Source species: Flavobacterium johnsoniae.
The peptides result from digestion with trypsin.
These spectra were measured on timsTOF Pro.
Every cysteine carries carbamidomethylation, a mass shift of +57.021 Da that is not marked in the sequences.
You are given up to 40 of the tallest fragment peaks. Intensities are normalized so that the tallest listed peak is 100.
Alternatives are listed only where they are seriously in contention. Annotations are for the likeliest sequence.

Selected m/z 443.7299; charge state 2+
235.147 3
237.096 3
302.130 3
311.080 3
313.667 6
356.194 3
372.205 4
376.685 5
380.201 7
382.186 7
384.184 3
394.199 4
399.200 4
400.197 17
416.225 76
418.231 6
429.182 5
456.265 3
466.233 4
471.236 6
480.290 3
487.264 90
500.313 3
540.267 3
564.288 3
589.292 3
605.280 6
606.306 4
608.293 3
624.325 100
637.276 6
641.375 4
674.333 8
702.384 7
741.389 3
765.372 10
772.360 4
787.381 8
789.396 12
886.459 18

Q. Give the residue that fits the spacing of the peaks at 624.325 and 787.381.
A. Delta = 163.056; match: tyrosine (Y) (residue mass 163.063).

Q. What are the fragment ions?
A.
416.225,y(4)
487.264,y(5)
624.325,y(6)
787.381,y(7)
394.199,y(7)^2+
400.197,b(3)
471.236,b(4)
399.200,y(4)-17
606.306,y(6)-18
382.186,b(3)-18
235.147,a(2)
372.205,a(3)
886.459,precursor

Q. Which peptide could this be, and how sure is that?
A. VYHAPSGR
Conf.: very strong, 99%

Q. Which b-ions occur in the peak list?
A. b3 and b4.